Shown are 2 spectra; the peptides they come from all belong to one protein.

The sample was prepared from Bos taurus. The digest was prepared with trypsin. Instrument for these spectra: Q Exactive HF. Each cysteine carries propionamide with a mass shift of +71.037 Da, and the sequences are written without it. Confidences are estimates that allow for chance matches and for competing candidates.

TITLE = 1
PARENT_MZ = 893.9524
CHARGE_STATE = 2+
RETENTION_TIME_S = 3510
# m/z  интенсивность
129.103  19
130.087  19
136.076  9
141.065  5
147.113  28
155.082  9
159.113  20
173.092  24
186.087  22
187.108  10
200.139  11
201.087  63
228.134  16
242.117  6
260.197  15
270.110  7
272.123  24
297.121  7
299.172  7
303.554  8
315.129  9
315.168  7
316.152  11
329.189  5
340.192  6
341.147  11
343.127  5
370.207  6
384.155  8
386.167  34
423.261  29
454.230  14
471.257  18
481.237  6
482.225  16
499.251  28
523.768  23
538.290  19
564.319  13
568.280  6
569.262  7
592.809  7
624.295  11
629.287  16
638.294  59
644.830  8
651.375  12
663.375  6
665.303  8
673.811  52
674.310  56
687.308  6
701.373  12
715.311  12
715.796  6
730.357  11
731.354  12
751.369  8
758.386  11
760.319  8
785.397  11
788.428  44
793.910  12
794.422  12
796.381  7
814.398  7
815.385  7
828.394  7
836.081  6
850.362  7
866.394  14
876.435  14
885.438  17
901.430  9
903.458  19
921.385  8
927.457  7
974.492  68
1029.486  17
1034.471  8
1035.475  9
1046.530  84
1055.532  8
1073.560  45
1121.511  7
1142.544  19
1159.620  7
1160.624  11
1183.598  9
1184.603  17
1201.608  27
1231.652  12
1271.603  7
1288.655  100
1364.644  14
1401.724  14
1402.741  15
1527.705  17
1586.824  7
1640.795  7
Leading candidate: AEANLSQVADHLDYIK
Est. probability: 0.99
Marked peaks: 147.113 [y1], 260.197 [y2], 423.261 [y3], 538.290 [y4], 651.375 [y5], 788.428 [y6], 903.458 [y7], 974.492 [y8], 1073.560 [y9], 1201.608 [y10], 1288.655 [y11], 644.830 [y11++], 1401.724 [y12], 701.373 [y12++], 758.386 [y13++], 1586.824 [y14], 793.910 [y14++], 201.087 [b2], 272.123 [b3], 386.167 [b4], 499.251 [b5], 1364.644 [b13], 1527.705 [b14], 1640.795 [b15], 129.103 [y1-H2O], 130.087 [y1-NH3], 1183.598 [y10-H2O], 1184.603 [y10-NH3], 592.809 [y10-NH3++], 785.397 [y14-NH3++], 481.237 [b5-H2O], 482.225 [b5-NH3], 568.280 [b6-H2O], 569.262 [b6-NH3], 796.381 [b8-NH3], 673.811 [b13-H2O++], 674.310 [b13-NH3++], 173.092 [a2], 471.257 [a5], 885.438 [precursor-NH3++], 186.087 [internal AN], 200.139 [internal NL-CO], 228.134 [internal NL], 297.121 [internal EAN-H2O], 299.172 [internal ANL], 315.129 [internal EAN], 315.168 [internal NLS], 136.076 [immonium Y]

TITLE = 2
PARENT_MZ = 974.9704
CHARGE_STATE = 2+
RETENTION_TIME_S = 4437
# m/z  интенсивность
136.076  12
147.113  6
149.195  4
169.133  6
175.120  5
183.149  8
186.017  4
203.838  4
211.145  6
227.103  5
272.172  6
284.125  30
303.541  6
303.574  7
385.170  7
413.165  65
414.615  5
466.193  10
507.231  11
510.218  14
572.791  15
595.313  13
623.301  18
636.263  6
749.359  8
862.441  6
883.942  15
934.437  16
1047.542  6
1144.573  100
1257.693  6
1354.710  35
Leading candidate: [Gln->pyro-Glu]-QAPGEEPIPLGQLEASCR
Est. probability: 0.99
Marked peaks: 175.120 [y1], 507.231 [y4], 749.359 [y6], 934.437 [y8], 1144.573 [y10], 572.791 [y10++], 1354.710 [y12], 883.942 [y16++], 466.193 [b5], 183.149 [internal PI-CO], 211.145 [internal PI], 227.103 [internal EP], 284.125 [internal PGE], 413.165 [internal PGEE], 510.218 [internal PGEEP], 623.301 [internal PGEEPI]

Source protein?
Dipeptidase 1 (DPEP1, Q3SZM7).

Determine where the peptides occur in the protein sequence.
AEANLSQVADHLDYIK (276-291), QAPGEEPIPLGQLEASCR (361-378).

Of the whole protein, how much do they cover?
8% of the sequence (34 out of 410 residues).